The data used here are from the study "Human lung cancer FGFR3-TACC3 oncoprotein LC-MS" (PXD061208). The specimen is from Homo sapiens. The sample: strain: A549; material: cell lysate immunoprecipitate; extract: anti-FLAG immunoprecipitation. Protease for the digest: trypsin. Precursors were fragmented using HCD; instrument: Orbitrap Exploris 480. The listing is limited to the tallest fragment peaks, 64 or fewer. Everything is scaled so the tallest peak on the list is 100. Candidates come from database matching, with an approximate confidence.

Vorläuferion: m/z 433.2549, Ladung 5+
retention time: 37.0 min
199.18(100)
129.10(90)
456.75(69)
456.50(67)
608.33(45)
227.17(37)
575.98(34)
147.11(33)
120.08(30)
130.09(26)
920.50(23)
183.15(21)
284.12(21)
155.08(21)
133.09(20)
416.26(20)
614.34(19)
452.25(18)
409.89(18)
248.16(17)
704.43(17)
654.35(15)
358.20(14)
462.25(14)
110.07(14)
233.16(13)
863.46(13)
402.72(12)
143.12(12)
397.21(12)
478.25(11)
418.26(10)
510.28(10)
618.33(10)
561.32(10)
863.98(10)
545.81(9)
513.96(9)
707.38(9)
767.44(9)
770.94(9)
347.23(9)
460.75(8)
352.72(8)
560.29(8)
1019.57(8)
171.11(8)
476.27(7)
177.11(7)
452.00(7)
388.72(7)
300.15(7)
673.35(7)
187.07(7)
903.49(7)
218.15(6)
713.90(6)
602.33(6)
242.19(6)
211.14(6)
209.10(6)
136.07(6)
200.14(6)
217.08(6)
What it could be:
1) LLLPGELAKHAVSEGTKAVTK, 0.99
Elemental formula: C97H168N26O29; Calculated mass: 2161.2471 Da; Mass error: -4.1 ppm; Matched intensity: 63%; Neutral mass: 2161.238 Da; Residues whose order the peaks leave open: G5-E6, A8-K9, S13-E14, G15-K17
Identified fragments: 147.11 (y1+) | 248.16 (y2+) | 347.23 (y3+) | 418.26 (y4+) | 704.43 (y7+) | 352.72 (y7++) | 920.50 (y9+) | 460.75 (y9++) | 1019.57 (y10+) | 510.28 (y10++) | 545.81 (y11++) | 614.34 (y12++) | 409.89 (y12+++) | 713.90 (y14++) | 476.27 (y14+++) | 513.96 (y15+++) | 863.46 (y17++) | 575.98 (y17+++) | 608.33 (y18+++) | 227.17 (b2+) | 129.10 (y1-H2O+) | 130.09 (y1-NH3+) | 863.98 (b17-H2O++) | 199.18 (a2+) | 143.12 (AV-CO internal) | 155.08 (PG internal) | 171.11 (AV internal) | 183.15 (LP-CO internal) | 187.07 (GE internal) | 200.14 (AK internal) | 209.10 (HA internal) | 211.14 (LP internal) | 217.08 (SE internal) | 284.12 (PGE internal) | 300.15 (GEL internal) | 397.21 (LPGE internal) | 110.07 (imm H)